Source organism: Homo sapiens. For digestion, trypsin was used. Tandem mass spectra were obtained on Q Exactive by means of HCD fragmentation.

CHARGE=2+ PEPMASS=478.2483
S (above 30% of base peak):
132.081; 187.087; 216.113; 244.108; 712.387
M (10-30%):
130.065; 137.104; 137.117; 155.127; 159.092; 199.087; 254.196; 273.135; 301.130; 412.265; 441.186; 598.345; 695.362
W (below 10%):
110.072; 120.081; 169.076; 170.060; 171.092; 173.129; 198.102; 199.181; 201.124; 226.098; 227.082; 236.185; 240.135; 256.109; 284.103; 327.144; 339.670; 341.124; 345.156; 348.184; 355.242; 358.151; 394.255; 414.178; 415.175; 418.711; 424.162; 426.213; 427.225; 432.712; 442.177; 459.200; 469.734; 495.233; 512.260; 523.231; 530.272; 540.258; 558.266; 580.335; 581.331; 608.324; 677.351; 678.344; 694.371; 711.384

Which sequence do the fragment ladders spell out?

The precursor at m/z 478.2483 with charge 2+ has a neutral mass of 954.482 Da.

The y ions, taken from the C-terminus, build up from water plus a proton (19.018):
y1 155.127: +136.109 = K(+8.01)
y2 254.196: +99.069 = V
y3 355.242: +101.046 = T
y4 412.265: +57.023 = G
y5 598.345: +186.080 = W
y6 712.387: +114.042 = N
End of the y ladder to MH+: 243.10 = a gap, perhaps D + K, or D + Q, or E + N, or G + W

From the N-terminus, the b series, with one proton (1.007) as its origin:
b2 244.108: +243.101 = a gap, perhaps D + Q, or E + N, or G + W
b3 358.151: +114.043 = N

These singly charged ions give only part of the sequence: [gap 243.101]NWGTVK[+8.0142].

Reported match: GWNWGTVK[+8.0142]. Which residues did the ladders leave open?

243.101 = GW (calculated 243.101)
Whole peptide: calculated 954.480 Da, measured 954.482.

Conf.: very high
Peak labels: 137.117 is y1-H2O+ | 155.127 is y1+ | 159.092 is immonium W | 173.129 is TV-CO internal | 201.124 is TV internal | 216.113 is a2+ | 226.098 is b2-H2O+ | 236.185 is y2-H2O+ | 244.108 is b2+ | 254.196 is y2+ | 273.135 is WN-CO internal | 301.130 is WN internal | 327.144 is WGT-H2O internal | 341.124 is b3-NH3+ | 345.156 is WGT internal | 348.184 is y6-NH3++ | 355.242 is y3+ | 358.151 is b3+ | 394.255 is y4-H2O+ | 412.265 is y4+ | 459.200 is NWGT internal | 469.734 is prec-NH3++ | 580.335 is y5-H2O+ | 598.345 is y5+ | 694.371 is y6-H2O+ | 695.362 is y6-NH3+ | 712.387 is y6+